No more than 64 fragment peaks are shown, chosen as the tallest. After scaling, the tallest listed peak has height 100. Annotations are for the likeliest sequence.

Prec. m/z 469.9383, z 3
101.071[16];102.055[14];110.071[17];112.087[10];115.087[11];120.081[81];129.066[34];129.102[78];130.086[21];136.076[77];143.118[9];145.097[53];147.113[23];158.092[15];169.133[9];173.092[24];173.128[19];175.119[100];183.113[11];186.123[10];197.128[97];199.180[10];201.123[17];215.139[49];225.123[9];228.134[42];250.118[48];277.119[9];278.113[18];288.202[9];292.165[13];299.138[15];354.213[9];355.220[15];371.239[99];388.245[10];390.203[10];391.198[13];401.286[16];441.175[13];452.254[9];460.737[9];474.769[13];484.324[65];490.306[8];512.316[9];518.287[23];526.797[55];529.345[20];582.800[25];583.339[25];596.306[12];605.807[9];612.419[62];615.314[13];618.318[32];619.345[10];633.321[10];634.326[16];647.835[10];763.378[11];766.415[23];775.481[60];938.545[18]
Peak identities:
| m/z | ion |
|---|---|
| 102.055 | a1 |
| 112.087 | Imm-R-NH3 |
| 136.076 | Imm-Y |
| 158.092 | y1-NH3 |
| 169.133 | int. PV-CO |
| 175.119 | y1 |
| 186.123 | y3^2 |
| 197.128 | int. PV |
| 215.139 | a2 |
| 225.123 | b2-H2O |
| 228.134 | int. IN |
| 250.118 | int. NY-CO |
| 278.113 | int. NY |
| 292.165 | int. YK |
| 354.213 | y3-NH3 |
| 371.239 | y3 |
| 388.245 | y6^2 |
| 391.198 | int. INY |
| 441.175 | int. NYY |
| 452.254 | b4-H2O |
| 484.324 | y4 |
| 518.287 | y8-NH3^2 |
| 526.797 | y8^2 |
| 583.339 | y9^2 |
| 612.419 | y5 |
| 615.314 | b5-H2O |
| 633.321 | b5 |
| 775.481 | y6 |
| 938.545 | y7 |
First choice: EIINYYKLPVR - confident, 99%
Monoisotopic mass: 1406.7922 Da
Backbone bonds with an ion: 8 of 10

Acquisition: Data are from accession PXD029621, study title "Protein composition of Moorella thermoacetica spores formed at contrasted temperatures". The sample comes from Moorella thermoacetica ATCC 39073. Conditions of this sample: strain: ATCC 39073; material: spores; treatment: sporulation at 55 °C; medium: meat liver agar; extract: total spore protein extract. The protease here was trypsin. Precursors were fragmented using HCD; instrument: Exactive Plus.